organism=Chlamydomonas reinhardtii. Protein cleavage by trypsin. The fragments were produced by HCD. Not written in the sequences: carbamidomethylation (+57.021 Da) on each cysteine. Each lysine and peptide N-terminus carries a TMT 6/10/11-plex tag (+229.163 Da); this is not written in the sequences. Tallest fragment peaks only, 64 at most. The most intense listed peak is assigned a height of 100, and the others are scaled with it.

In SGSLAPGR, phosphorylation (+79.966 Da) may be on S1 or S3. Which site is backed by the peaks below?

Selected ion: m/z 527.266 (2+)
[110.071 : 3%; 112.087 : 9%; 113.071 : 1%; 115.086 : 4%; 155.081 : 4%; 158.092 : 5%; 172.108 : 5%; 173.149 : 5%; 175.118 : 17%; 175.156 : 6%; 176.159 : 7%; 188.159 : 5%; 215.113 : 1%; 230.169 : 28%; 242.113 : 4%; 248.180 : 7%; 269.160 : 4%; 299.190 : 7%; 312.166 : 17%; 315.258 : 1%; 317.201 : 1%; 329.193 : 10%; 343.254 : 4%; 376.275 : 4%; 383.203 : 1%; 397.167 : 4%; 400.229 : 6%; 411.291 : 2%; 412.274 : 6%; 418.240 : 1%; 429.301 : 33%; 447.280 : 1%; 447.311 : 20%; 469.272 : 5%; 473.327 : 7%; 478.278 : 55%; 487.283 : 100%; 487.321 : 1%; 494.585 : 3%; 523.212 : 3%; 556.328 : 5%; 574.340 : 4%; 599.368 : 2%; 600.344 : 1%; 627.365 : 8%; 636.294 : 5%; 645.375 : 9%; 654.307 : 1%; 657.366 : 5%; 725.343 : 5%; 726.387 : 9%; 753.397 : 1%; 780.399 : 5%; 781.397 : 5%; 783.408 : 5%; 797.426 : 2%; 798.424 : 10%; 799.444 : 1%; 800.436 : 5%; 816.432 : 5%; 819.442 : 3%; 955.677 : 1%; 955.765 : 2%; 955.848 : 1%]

S1 is the modified position, so the peptide reads S[Phospho]GSLAPGR. Supporting ion data: b1 at 397.167, y6 at 600.344 and y7 at 657.366. Fit: S1, not S3.

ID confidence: very high, 98%
Fragment matches:
precursor-H3PO4 2+: 478.278
cleaved tag: 230.169
y3-NH3: 312.166
y1: 175.118
y3: 329.193
immonium R-NH3: 112.087
b5-H3PO4: 627.365
y4: 400.229
y1-NH3: 158.092
y7: 657.366
b4-H3PO4: 556.328
b4-H2O: 636.294
b5: 725.343
b1: 397.167
b3-H2O: 523.212
b4: 654.307
y4-NH3: 383.203
y2-NH3: 215.113
y6: 600.344